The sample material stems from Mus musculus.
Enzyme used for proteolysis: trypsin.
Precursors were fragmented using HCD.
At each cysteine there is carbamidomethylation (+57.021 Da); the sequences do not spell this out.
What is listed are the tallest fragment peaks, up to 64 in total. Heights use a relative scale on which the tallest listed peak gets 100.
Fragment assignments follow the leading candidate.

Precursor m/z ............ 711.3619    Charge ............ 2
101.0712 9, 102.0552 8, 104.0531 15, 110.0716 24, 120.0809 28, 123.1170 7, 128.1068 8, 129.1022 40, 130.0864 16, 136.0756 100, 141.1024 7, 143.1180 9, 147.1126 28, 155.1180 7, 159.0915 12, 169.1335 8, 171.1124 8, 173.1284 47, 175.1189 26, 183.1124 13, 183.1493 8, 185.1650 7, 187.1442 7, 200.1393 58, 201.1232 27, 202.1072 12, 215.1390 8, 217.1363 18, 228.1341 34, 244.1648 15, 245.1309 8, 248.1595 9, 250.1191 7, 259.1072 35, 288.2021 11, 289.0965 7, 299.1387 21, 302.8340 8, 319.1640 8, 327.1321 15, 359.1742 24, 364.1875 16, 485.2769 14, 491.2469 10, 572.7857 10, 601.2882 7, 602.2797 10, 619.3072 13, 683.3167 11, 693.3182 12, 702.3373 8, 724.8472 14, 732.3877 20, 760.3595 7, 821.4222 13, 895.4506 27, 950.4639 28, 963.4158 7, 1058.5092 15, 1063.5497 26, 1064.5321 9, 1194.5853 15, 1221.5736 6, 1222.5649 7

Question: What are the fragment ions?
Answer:
  147.1126 y1
  821.4222 y7
  950.4639 y8
  1063.5497 y9
  1194.5853 y10
  228.1341 b2
  359.1742 b3
  129.1022 y1-H2O
  130.0864 y1-NH3
  200.1393 a2
  102.0552 imm E
  104.0531 imm M

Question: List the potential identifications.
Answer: {"NLMIETTEETIK": "99%"}

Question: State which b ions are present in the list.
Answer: b2 and b3.

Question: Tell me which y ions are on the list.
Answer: y1, y7, y8, y9 and y10.